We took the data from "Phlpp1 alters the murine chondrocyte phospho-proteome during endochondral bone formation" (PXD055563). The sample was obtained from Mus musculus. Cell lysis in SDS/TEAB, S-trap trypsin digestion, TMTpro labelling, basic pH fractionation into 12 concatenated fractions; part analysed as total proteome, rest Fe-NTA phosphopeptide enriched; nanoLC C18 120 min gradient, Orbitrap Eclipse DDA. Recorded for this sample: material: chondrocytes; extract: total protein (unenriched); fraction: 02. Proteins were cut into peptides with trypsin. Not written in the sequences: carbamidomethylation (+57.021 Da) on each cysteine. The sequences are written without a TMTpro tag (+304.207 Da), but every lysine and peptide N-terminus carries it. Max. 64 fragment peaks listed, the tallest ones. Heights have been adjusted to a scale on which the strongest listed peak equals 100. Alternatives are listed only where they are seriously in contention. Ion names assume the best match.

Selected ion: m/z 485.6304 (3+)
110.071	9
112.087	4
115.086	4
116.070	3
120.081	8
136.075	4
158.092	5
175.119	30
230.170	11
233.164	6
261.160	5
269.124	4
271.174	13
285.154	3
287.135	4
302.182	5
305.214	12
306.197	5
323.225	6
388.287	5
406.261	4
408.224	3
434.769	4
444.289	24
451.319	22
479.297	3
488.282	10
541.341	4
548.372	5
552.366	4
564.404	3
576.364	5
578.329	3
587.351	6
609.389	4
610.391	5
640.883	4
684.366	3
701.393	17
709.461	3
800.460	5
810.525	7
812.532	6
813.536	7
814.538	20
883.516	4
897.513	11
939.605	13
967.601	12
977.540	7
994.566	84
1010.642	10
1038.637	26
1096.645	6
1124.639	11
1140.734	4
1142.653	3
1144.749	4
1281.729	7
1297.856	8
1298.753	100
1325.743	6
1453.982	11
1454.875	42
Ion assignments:
ion	m/z
y1 +R	175.119
y4 +AIE	488.282
y5 +V	587.351
y6 +N	701.393
y7 +V	800.460
y8 +P	897.513
y9 +P	994.566
b5++	434.769
b6 +V	967.601
b7 +A	1038.637
b8++ +I	576.364
b9++ +E	640.883
y1-NH3	158.092
y2-NH3	287.135
y6-NH3	684.366
y9-NH3	977.540
b2-NH3	541.341
b2-NH3++	271.174
a6	939.605
a7	1010.642
p	1454.875
internal-NVA	285.154
internal-PPVN	408.224
internal-PPVNVA	578.329
R-NH3 immonium	112.087
intact tag	305.214
Peptide: RPPVNVAIER
Certainty: 99%
Modifications: only the fixed ones | Monoisotopic mass: 1453.8690 Da | Matched intensity: 49% | Bond coverage: 9 of 9 | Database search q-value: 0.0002